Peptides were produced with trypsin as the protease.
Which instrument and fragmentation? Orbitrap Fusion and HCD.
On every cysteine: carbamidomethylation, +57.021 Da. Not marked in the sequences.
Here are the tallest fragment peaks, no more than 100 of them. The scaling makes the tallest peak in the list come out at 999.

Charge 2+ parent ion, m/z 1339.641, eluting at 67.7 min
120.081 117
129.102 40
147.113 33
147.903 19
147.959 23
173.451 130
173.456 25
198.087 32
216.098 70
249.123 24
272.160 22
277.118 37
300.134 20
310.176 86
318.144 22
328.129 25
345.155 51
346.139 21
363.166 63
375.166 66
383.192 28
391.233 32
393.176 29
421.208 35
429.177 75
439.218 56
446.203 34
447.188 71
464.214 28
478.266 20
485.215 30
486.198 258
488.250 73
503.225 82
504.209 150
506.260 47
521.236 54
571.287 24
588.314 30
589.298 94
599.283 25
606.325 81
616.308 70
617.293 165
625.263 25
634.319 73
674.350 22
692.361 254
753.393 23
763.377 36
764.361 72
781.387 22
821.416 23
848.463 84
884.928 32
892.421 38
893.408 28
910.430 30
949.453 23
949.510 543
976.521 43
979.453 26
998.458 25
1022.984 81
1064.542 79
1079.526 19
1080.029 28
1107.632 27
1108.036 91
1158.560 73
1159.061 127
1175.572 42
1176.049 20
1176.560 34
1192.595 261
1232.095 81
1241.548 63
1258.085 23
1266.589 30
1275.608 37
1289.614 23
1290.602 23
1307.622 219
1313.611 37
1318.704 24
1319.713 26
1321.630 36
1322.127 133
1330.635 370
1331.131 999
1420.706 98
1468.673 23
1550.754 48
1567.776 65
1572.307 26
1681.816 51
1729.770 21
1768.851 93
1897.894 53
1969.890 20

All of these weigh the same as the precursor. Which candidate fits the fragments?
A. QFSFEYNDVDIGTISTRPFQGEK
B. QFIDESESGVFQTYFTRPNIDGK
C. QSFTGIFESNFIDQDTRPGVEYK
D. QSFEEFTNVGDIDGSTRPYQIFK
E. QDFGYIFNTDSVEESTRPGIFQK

C: QSFTGIFESNFIDQDTRPGVEYK.

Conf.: 99%
Assignments:
147.11  y1
310.18  y2
439.22  y3
692.36  y6
848.46  y7
949.51  y8
1064.54  y9
1192.60  y10
1307.62  y11
1420.71  y12
1567.78  y13
1681.82  y14
1768.85  y15
884.93  y15^2
1897.89  y16
949.45  y16^2
1022.98  y17^2
1079.53  y18^2
1108.04  y19^2
1158.56  y20^2
1232.10  y21^2
1275.61  y22^2
216.10  b2
363.17  b3
464.21  b4
521.24  b5
634.32  b6
781.39  b7
910.43  b8
1729.77  b15
1266.59  b22^2
129.10  y1-18
421.21  y3-18
674.35  y6-18
1175.57  y10-17
1289.61  y11-18
1290.60  y11-17
1550.75  y13-17
198.09  b2-18
345.16  b3-18
346.14  b3-17
446.20  b4-18
447.19  b4-17
503.23  b5-18
504.21  b5-17
616.31  b6-18
617.29  b6-17
763.38  b7-18
764.36  b7-17
892.42  b8-18
893.41  b8-17
979.45  b9-18
1241.55  b11-17
1468.67  b13-18
1969.89  b17-17
1176.05  b21-18^2
606.33  a6
753.39  a7
1330.64  prec-18^2
1331.13  prec-17^2
249.12  FT internal
272.16  TGI internal
277.12  FE internal
383.19  PGVE internal
393.18  SFTG internal
120.08  imm F
1080.03  y18^2 iso1
1159.06  y20^2 iso1
1176.56  b21-18^2 iso1